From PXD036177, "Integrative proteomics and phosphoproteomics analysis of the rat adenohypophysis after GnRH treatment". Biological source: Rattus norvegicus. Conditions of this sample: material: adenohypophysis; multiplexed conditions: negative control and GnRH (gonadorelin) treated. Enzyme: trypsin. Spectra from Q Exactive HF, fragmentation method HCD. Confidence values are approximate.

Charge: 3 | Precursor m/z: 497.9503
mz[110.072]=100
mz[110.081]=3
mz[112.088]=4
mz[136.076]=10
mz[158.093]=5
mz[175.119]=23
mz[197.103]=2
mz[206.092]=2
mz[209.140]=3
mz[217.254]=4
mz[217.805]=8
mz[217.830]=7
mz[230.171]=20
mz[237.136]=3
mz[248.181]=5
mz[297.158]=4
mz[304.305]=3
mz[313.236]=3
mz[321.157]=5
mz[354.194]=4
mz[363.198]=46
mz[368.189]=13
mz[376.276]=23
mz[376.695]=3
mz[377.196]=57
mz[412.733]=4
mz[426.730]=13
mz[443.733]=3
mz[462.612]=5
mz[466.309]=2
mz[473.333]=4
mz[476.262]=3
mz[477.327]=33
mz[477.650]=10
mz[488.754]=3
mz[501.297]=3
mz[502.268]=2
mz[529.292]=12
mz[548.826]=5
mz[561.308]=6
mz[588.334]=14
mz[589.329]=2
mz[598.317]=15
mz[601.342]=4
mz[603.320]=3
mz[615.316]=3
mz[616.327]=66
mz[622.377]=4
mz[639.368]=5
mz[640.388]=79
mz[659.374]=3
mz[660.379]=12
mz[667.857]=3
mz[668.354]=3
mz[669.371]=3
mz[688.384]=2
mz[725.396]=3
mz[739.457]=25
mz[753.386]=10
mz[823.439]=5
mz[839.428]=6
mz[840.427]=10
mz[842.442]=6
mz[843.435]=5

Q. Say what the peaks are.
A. Imm-H 110.07; Imm-Y 136.08; internal-HV-CO 209.14; intact tag 230.17; internal-HV 237.14; b7-H2O++ 368.19; y1+ 376.28; b7++ 377.20; b8++ 426.73; y2+ 477.33; a5+ 501.30; b5+ 529.29; a6+ 588.33; b6-H2O+ 598.32; b6+ 616.33; y3-H2O+ 622.38; y3+ 640.39; a7+ 725.40; y4+ 739.46; b7+ 753.39

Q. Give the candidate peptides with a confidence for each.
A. [+229.1629]-GGAGGSHVYTK[+229.1629]
ID confidence: very strong

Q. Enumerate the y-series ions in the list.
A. y1, y2, y3 and y4.

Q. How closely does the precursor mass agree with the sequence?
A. Taking 497.9489 as the calculated m/z, the error equals +2.9 ppm.

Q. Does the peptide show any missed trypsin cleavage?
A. Missed cleavages: none.

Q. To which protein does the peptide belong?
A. Alpha-2-macroglobulin (A2m, P06238), residues 1135 to 1145; it is shared, with other genes numbering 1.